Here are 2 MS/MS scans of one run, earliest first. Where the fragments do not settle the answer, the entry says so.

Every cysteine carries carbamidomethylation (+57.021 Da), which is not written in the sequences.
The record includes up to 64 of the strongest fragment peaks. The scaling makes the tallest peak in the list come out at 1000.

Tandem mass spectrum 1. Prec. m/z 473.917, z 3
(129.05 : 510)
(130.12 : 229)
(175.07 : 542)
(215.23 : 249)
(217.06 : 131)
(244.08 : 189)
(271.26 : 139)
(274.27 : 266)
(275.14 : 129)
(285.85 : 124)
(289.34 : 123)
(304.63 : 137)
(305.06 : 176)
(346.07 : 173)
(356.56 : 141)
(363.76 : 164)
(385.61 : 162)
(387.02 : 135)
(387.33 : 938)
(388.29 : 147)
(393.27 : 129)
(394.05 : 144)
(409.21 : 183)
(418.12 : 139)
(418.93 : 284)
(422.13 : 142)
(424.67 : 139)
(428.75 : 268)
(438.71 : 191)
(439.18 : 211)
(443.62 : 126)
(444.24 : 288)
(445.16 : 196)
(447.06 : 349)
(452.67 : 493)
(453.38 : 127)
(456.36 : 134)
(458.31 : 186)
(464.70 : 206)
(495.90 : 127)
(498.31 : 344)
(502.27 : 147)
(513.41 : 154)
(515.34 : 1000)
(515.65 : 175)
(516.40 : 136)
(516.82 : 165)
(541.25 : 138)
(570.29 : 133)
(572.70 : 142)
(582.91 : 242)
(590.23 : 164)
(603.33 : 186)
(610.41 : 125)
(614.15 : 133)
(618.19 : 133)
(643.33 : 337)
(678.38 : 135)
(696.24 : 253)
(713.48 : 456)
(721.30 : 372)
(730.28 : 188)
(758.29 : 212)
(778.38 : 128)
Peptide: TREM(ox)QDKQIVR (confidence 75%)
Matched peaks: 175.07 = y1 | 274.27 = y2 | 387.33 = y3 | 515.34 = y4 | 643.33 = y5 | 453.38 = b7^2 | 388.29 = y3+i

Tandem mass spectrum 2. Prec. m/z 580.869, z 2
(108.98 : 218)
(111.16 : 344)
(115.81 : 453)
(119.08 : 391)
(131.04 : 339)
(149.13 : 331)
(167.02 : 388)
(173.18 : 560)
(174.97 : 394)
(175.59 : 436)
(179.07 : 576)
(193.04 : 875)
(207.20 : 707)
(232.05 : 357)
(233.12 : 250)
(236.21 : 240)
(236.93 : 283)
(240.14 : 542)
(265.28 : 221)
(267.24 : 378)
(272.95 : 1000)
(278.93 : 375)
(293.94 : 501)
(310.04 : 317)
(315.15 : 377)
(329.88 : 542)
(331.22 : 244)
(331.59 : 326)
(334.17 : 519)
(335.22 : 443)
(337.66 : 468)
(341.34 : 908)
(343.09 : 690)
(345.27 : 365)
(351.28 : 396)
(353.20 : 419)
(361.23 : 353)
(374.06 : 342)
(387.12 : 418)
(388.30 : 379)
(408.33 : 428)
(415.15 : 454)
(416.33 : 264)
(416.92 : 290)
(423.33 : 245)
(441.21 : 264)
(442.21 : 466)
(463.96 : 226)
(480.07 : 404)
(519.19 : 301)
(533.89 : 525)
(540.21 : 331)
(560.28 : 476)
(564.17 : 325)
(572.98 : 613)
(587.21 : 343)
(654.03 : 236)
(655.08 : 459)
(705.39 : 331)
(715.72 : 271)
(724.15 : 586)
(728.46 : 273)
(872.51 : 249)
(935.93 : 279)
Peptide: not identified

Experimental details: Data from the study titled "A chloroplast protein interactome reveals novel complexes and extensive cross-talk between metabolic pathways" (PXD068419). The analysed material came from Chlamydomonas reinhardtii. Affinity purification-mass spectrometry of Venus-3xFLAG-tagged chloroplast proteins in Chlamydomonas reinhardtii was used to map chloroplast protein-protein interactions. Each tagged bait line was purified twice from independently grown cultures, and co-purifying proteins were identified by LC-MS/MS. Sample conditions: material: cells; genotype: expressing Venus-3xFLAG-tagged chloroplast protein; treatment: anti-FLAG affinity purification; medium: TP medium, air bubbling, 150 umol photons m-2 s-1 light; extract: FLAG pull-down eluate, in-gel tryptic digest. Proteins were cut into peptides with trypsin. MS used: Orbitrap Fusion Lumos. The fragment scans are low resolution (about ±0.5 m/z).